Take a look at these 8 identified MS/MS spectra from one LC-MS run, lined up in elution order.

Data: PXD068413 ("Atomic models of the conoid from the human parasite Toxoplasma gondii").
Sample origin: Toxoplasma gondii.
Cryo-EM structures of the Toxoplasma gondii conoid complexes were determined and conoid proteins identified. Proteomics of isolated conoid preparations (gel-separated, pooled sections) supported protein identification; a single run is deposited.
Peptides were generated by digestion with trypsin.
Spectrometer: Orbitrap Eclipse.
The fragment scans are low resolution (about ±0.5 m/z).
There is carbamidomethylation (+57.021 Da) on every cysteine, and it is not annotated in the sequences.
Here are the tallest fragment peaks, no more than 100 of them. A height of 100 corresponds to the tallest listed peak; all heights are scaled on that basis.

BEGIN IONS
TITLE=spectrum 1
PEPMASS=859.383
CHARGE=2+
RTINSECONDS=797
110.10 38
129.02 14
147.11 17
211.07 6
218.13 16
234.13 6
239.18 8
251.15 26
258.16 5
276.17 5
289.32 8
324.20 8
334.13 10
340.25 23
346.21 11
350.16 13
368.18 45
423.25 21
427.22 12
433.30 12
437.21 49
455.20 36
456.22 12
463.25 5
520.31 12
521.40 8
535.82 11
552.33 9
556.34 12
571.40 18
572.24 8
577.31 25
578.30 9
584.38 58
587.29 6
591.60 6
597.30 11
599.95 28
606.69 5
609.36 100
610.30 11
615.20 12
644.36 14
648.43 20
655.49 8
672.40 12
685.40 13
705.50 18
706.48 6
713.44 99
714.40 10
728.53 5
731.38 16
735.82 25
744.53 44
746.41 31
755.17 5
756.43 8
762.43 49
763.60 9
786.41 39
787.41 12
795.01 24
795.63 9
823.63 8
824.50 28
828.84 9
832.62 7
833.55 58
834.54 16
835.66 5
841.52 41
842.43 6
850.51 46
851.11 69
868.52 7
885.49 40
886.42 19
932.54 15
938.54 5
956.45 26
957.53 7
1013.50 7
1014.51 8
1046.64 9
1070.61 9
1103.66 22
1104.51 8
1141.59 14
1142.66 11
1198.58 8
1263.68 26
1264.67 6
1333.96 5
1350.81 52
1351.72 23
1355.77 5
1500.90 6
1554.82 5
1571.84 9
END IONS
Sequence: (+42.01)-STHSCGNVAGGAGSSGAAK
Confidence: 0.99
Close rivals: n/a
Share of listed intensity explained: 61%
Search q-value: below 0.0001
Source protein: Uncharacterized protein (TGME49_252630, A0A125YXK6)
Order not shown by the fragments: none
Ion assignments:
ion	m/z
imm(H)	110.10
y1	147.11
y2	218.13
y3	289.32
a3	340.25
y4	346.21
b3-H2O	350.16
b3	368.18
a4	427.22
y5	433.30
b4-H2O	437.21
b4	455.20
b4 13C	456.22
y6	520.31
b11 2+	535.82
y14 2+	552.33
b12 2+	571.40
y7	577.31
y7 13C	578.30
a5	587.29
b5-H2O	597.30
b13 2+	599.95
b5	615.20
a6	644.36
y8	648.43
b6	672.40
y9	705.50
y9 13C	706.48
y17 2+	744.53
y10	762.43
y10 13C	763.60
b7	786.41
b7 13C	787.41
y18 2+	795.01
y11	833.55
y11 13C	834.54
precursor-H2O 2+	850.51
b8-NH3	868.52
b8	885.49
b8 13C	886.42
y12	932.54
b9-H2O	938.54
b9	956.45
b9 13C	957.53
b10	1013.50
y13	1046.64
b11	1070.61
y14	1103.66
y14 13C	1104.51
b12	1141.59
b12 13C	1142.66
b13	1198.58
y15	1263.68
y15 13C	1264.67
y16	1350.81
y16 13C	1351.72
b15-NH3	1355.77
b17	1500.90
b18-NH3	1554.82
b18 or y18-NH3	1571.84

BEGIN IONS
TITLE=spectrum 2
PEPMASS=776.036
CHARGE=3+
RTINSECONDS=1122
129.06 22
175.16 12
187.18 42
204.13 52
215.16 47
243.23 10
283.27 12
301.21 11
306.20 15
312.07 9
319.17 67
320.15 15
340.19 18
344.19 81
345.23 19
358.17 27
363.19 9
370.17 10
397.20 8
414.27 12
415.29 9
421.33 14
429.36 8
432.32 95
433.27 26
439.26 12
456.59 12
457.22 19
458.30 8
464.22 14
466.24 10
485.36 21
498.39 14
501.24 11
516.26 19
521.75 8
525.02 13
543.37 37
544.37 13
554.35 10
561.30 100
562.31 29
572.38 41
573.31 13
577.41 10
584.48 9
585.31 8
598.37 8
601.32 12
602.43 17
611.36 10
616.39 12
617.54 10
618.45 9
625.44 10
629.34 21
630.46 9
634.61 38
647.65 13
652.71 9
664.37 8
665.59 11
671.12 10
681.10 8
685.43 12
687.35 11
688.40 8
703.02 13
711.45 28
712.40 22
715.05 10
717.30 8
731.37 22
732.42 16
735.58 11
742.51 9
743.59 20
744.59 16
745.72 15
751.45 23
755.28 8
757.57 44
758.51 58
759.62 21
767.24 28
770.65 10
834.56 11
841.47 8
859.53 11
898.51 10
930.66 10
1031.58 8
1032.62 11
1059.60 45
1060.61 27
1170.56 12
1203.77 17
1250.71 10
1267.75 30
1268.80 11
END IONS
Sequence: RKTDDAATAEPSNAM(+15.99)SSLTSTR
Confidence: 0.99
Close rivals: n/a
Share of listed intensity explained: 25%
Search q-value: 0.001
Source protein: Bifunctional dihydrofolate reductase-thymidylate synthase (Q07422)
Order not shown by the fragments: R1-D4, S12-A14, S20-T21
Ion assignments:
ion	m/z
y1	175.16
b6 2+	344.19
y3	363.19
y4	464.22
b4	501.24
y5	577.41
b5-H2O	598.37
b5	616.39
y12 2+	634.61
y6	664.37
b6	687.35
b14 2+	715.05
y7	751.45
b7	758.51
b7 13C	759.62
b8-H2O	841.47
b8	859.53
y8	898.51
b9	930.66
b10	1059.60
b10 13C	1060.61
y11	1170.56
y12	1267.75
y12 13C	1268.80

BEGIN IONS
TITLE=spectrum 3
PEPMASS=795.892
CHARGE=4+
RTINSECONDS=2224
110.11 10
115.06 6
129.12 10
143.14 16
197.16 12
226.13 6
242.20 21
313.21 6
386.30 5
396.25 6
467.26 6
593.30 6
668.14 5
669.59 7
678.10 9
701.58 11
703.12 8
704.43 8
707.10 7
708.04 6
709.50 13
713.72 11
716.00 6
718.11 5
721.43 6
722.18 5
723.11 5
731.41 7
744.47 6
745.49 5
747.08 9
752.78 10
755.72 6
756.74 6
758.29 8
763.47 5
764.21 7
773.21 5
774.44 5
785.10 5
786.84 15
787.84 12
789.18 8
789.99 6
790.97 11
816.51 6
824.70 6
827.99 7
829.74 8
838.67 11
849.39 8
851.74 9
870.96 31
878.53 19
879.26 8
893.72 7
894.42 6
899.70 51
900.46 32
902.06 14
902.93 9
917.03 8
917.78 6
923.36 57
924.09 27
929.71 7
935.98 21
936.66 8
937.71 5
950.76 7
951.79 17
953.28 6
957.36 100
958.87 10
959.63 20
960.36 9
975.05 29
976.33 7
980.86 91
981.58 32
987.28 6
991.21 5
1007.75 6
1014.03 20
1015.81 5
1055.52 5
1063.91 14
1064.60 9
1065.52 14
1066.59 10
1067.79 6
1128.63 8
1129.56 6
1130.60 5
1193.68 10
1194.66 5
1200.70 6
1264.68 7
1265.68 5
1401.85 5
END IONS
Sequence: AAVATASGAQRPAEANEALHAQEQSQSLM(+15.99)AR
Confidence: 0.98
Close rivals: n/a
Share of listed intensity explained: 33%
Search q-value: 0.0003
Source protein: Uncharacterized protein (TGME49_220510, S8GH04)
Order not shown by the fragments: S7-G8, A9-L19, Q24-S25, S27-L28, M29-R31
Ion assignments:
ion	m/z
imm(H)	110.11
a2	115.06
b2	143.14
y3 2+	197.16
b3	242.20
b4	313.21
b5-H2O	396.25
b6-H2O	467.26
y5	593.30
y12 2+	701.58
y6-NH3	704.43
y6	721.43
y23 3+	851.74
y25 3+	899.70
y26 3+	923.36
y8	936.66
y8 13C	937.71
b20 2+	958.87
y28 3+	980.86
b12-NH3	1064.60
y9	1065.52
y9 13C	1066.59
y10	1193.68
y10 13C	1194.66
y12	1401.85

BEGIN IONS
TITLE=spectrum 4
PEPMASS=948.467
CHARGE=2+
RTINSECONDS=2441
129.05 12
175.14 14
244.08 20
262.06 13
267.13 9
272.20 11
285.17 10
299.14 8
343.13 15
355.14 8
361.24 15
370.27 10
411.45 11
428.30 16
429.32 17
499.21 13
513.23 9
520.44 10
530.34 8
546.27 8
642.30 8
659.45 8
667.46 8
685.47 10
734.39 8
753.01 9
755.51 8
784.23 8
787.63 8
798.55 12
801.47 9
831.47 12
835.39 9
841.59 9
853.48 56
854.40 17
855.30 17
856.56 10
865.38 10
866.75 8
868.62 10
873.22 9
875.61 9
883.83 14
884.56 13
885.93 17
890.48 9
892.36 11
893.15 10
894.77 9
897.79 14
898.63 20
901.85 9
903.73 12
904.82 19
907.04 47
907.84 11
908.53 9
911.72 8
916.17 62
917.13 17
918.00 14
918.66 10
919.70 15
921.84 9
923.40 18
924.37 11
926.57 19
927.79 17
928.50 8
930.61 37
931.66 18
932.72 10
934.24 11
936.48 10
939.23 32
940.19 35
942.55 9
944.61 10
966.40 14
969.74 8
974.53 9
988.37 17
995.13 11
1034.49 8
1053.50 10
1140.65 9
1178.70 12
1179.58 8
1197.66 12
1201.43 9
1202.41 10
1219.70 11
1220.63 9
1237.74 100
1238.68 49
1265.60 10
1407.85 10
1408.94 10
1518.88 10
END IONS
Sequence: CTVQGLPSSLPAGETGHGK
Confidence: 0.99
Close rivals: n/a
Share of listed intensity explained: 35%
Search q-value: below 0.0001
Source protein: Uncharacterized protein (TGME49_235340, S8EWI7)
Order not shown by the fragments: P7-S8, P11-A12, G13-E14, T15-K19
Ion assignments:
ion	m/z
b2-H2O	244.08
b2	262.06
b3-H2O	343.13
b3	361.24
y5	499.21
b5	546.27
b6-NH3	642.30
b6	659.45
y7	685.47
y9	853.48
y9 13C	854.40
y18 2+	868.62
b9	930.61
b9 13C	931.66
precursor-H2O 2+	939.23
y10	966.40
y11	1053.50
y12 or b11	1140.65
y13-H2O	1219.70
y13-H2O 13C	1220.63
y13	1237.74
y13 13C	1238.68
y15	1407.85
y15 13C	1408.94
y16-NH3	1518.88

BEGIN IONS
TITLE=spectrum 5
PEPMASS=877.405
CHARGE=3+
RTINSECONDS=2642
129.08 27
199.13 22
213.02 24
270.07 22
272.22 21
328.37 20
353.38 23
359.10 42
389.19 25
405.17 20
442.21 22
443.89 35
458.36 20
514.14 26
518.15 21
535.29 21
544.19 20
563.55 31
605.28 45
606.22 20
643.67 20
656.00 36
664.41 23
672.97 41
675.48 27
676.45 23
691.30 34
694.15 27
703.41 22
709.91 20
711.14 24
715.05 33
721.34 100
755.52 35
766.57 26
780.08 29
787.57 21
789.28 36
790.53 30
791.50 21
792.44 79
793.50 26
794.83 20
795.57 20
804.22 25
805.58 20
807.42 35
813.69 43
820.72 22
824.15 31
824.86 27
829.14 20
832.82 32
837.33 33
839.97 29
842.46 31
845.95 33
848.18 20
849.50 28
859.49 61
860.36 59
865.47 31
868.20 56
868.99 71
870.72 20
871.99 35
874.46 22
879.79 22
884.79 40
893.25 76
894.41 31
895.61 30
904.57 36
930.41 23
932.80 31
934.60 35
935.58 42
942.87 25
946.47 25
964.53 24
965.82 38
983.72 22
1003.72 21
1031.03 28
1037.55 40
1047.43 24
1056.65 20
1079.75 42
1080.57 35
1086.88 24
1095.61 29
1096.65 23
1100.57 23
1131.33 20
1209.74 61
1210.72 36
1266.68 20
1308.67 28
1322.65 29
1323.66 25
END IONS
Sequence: LLHAQIEECDVGADDATAGTSSGGAGK
Confidence: 0.99
Close rivals: n/a
Share of listed intensity explained: 29%
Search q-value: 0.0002
Source protein: RNA pseudouridine synthase superfamily protein (TGME49_306660, S8EVM2)
Order not shown by the fragments: L1-E7, C9-D10, G12-D14, T20-S22, G23-K27
Ion assignments:
ion	m/z
y5	389.19
y6-H2O	458.36
b5 or y7	563.55
b10 2+	605.28
y8	664.41
y9-H2O	703.41
b13-H2O 2+	709.91
y9	721.34
b7-H2O	787.57
y10	792.44
y10 13C	793.50
b7	805.58
y26 3+ or y19-H2O 2+	839.97
y11	893.25
y11 13C	894.41
b8	934.60
y12-H2O or b18-H2O 2+	946.47
y12	964.53
y13	1079.75
y13 13C	1080.57
b10	1209.74
b10 13C	1210.72
b11	1308.67
y16	1322.65
y16 13C	1323.66

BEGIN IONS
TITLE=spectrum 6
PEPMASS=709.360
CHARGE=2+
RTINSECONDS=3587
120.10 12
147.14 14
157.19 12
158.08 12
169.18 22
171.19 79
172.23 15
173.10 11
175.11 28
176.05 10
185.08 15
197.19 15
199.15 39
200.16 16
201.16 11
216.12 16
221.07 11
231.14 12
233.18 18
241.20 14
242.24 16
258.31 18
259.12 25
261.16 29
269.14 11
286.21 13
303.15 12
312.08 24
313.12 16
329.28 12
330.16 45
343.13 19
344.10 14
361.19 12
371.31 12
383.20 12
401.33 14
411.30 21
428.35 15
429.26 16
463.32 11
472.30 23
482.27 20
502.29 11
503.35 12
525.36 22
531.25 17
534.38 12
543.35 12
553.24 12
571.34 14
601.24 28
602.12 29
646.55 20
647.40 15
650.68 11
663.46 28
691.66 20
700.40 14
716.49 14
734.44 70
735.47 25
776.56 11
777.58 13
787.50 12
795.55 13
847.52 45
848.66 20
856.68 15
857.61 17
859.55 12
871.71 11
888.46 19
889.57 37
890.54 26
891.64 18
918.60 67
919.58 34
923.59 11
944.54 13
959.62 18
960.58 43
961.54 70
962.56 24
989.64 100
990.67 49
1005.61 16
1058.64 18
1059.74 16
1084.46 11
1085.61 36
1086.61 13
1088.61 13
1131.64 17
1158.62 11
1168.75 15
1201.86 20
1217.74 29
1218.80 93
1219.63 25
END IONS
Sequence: EEAVAAIACLSQR
Confidence: 0.99
Close rivals: n/a
Share of listed intensity explained: 34%
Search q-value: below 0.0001
Source protein: Uncharacterized protein (TGME49_270360, S8F1E8)
Order not shown by the fragments: L10-S11
Ion assignments:
ion	m/z
y1-H2O	157.19
y1	175.11
a2	231.14
b2-H2O	241.20
b2	259.12
y2-NH3	286.21
y2	303.15
b3	330.16
a4	401.33
b4-H2O	411.30
b4	429.26
a5	472.30
b5-H2O	482.27
y4	503.35
b6	571.34
y5	663.46
precursor-H2O 2+	700.40
y6	734.44
y6 13C	735.47
y7	847.52
y7 13C	848.66
y8	918.60
y8 13C	919.58
y9	989.64
y9 13C	990.67
y10	1088.61

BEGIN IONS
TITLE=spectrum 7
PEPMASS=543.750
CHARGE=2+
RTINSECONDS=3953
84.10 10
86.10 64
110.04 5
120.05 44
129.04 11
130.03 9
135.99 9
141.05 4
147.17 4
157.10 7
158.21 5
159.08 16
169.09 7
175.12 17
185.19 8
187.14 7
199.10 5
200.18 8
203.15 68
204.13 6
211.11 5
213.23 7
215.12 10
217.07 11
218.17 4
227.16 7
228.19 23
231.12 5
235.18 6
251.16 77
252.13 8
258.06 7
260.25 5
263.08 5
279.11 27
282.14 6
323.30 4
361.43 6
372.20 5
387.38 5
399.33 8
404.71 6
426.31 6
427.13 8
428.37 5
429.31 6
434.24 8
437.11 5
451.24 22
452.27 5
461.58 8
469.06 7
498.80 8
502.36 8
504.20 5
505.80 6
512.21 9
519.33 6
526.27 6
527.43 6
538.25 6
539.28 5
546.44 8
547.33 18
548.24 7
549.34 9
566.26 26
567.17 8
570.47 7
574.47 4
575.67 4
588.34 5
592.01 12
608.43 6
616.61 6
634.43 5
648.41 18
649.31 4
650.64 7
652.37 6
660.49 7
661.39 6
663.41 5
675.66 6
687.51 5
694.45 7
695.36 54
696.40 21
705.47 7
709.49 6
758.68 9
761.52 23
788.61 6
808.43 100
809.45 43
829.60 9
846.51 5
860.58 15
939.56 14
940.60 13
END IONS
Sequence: FMIEDFER
Confidence: 0.99
Close rivals: n/a
Share of listed intensity explained: 41%
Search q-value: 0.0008
Source protein: Uncharacterized protein (TGME49_274120, S8GJQ7)
Order not shown by the fragments: F6-E7
Ion assignments:
ion	m/z
imm(L/I)	86.10
y1-H2O	157.10
y1	175.12
a2	251.16
b2	279.11
y3-NH3	434.24
y3	451.24
y3 13C	452.27
y4-NH3	549.34
y4	566.26
y4 13C	567.17
y5	695.36
y5 13C	696.40
y6	808.43
y6 13C	809.45
y7	939.56

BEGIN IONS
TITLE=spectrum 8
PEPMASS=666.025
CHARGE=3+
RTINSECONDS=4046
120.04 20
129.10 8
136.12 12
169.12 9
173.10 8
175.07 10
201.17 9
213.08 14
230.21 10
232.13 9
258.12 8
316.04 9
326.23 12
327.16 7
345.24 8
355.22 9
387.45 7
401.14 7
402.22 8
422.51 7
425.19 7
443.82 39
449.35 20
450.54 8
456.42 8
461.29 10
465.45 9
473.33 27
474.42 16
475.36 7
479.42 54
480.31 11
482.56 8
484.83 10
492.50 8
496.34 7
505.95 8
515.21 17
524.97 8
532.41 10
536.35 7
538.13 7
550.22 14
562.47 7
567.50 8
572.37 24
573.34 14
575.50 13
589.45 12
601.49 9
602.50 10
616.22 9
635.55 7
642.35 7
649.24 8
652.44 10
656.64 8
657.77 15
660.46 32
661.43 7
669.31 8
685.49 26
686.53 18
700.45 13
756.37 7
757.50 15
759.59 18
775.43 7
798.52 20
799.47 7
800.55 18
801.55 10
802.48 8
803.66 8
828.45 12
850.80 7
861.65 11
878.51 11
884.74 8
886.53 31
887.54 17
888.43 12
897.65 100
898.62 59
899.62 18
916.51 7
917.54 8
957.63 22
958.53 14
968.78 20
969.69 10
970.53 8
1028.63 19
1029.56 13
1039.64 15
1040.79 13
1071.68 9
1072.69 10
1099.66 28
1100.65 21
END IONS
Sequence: FRDLPAGEAAAPDLVAVAGR
Confidence: 0.99
Close rivals: n/a
Share of listed intensity explained: 52%
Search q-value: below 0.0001
Source protein: tRNA ligases class II (D, K and N) domain-containing protein (TGME49_220350, S8GGZ1)
Order not shown by the fragments: F1-L4, P5-A6, A16-A18
Ion assignments:
ion	m/z
y1	175.07
y2	232.13
b3-NH3 or y4	402.22
b8 2+	443.82
y9 2+	449.35
y5	473.33
b9 2+	479.42
y10 2+	484.83
b10-H2O 2+	505.95
b4	532.41
y6	572.37
y14 2+	649.24
b13 2+	656.64
precursor-H2O 3+	660.46
y7	685.49
b6	700.45
b7	757.50
y8	800.55
y8 13C	801.55
b8	886.53
b8 13C	887.54
y9	897.65
y9 13C	898.62
b9	957.63
b9 13C	958.53
y10	968.78
y10 13C	969.69
b10	1028.63
b10 13C	1029.56
y11	1039.64
y11 13C	1040.79
b11	1099.66
b11 13C	1100.65